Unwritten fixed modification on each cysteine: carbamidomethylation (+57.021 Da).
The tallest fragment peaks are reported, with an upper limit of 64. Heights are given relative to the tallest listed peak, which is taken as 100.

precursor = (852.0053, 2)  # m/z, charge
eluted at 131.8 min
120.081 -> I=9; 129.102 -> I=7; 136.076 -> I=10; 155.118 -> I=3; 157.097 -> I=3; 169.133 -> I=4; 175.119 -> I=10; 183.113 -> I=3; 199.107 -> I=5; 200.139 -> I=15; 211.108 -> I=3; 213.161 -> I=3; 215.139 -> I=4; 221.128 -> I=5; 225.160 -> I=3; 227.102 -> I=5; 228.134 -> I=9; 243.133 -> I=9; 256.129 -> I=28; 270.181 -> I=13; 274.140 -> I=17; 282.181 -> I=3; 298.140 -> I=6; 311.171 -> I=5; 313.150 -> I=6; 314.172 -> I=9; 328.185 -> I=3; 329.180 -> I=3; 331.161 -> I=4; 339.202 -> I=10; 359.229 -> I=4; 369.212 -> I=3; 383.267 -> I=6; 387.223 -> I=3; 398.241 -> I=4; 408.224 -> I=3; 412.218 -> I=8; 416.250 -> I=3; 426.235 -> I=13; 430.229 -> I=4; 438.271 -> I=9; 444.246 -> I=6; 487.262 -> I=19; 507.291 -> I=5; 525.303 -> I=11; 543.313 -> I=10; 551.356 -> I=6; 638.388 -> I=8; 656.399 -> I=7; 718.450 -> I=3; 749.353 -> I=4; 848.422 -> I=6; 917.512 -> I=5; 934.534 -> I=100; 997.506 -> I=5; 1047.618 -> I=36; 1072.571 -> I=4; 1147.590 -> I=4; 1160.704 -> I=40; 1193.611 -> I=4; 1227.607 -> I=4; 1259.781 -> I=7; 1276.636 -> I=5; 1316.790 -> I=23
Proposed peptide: SSVIGVLLPTTAYILR
Confidence in the match: 0.90
Modified residues: none; Elemental formula: C79H135N19O22; Matched intensity: 64%; Bonds covered: 7 of 15; Protein match: Probable imidazolonepropionase (amdhd1, A7RX26); Residues: 300-315; Species: Nematostella vectensis; Precursor neutral mass: 1701.996 Da
Assigned peaks: 129.102: int GV-CO | 136.076: imm Y | 157.097: int GV | 175.119: y1 | 199.107: int PT | 213.161: int VI | 256.129: b3-H2O | 270.181: int VIG | 274.140: b3 | 359.229: a4 | 369.212: b4-H2O | 383.267: int IGVL | 387.223: b4 | 416.250: a5 | 426.235: b5-H2O | 444.246: b5 | 525.303: b6-H2O | 543.313: b6 | 638.388: b7-H2O | 656.399: b7 | 917.512: y8-NH3 | 934.534: y8 | 1047.618: y9 | 1160.704: y10 | 1259.781: y11 | 1316.790: y12

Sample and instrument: The sample was taken from Nematostella vectensis. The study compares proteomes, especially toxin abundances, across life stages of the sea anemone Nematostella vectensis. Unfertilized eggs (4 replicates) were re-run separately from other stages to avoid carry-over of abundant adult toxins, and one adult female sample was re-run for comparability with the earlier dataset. The protease used was trypsin. Instrument = Q Exactive; fragmentation = HCD.